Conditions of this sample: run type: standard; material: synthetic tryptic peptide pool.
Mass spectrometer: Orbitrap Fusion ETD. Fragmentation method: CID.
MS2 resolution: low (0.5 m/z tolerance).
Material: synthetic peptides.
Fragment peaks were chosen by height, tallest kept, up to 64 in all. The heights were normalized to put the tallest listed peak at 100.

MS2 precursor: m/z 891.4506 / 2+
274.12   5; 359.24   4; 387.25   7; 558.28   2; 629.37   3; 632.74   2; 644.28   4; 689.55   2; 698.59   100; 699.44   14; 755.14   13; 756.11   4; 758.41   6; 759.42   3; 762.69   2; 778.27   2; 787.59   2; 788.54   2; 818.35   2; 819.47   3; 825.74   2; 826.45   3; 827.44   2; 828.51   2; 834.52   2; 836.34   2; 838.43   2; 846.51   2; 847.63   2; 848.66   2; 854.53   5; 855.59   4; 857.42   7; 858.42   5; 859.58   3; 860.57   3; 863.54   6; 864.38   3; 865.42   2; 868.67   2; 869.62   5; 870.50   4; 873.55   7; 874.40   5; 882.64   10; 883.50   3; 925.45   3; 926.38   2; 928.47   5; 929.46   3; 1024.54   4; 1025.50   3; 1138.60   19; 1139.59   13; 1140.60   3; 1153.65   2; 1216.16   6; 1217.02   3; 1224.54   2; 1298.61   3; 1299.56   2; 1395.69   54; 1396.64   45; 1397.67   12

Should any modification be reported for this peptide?
Affirmative: carbamidomethylation on C6.

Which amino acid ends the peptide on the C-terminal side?
That is leucine or isoleucine (L/I).

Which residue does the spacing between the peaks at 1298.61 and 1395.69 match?
The interval measures 97.08 and matches proline (P), residue mass 97.05.

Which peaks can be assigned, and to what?
- y5, 558.28
- y6, 629.37
- y7, 758.41
- y8, 857.42
- y9, 928.47
- y11, 1138.60
- y12, 1298.61
- y13, 1395.69
- y13++, 698.59
- y14++, 755.14
- y15++, 819.47
- b3, 274.12
- b4, 387.25
- b6, 644.28
- b8, 854.53
- b9, 925.45
- b10, 1024.54
- b11, 1153.65
- b12, 1224.54
- b8-H2O, 836.34
- a4, 359.24
- p-H2O++, 882.64
- y7 isotope, 759.42
- y8 isotope, 858.42
- b9 isotope, 926.38
- y9 isotope, 929.46
- b10 isotope, 1025.50
- y11 isotope, 1139.59
- y12 isotope, 1299.56
- y13 isotope, 1396.64

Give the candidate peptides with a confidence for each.
SGEIPC(cam)PLAVEAFAAHL (confidence 99%)

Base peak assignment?
m/z 698.59 is identified as y13++, representing the last 13 residues (PCPLAVEAFAAHL), charge 2+.

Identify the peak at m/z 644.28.
That's b6 at m/z 644.28, in other words the first 6 residues (SGEIPC), charge 1+.

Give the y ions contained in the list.
y5, y6, y7, y8, y9, y11, y12, y13, y14 and y15.

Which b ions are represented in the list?
b3, b4, b6, b8, b9, b10, b11 and b12.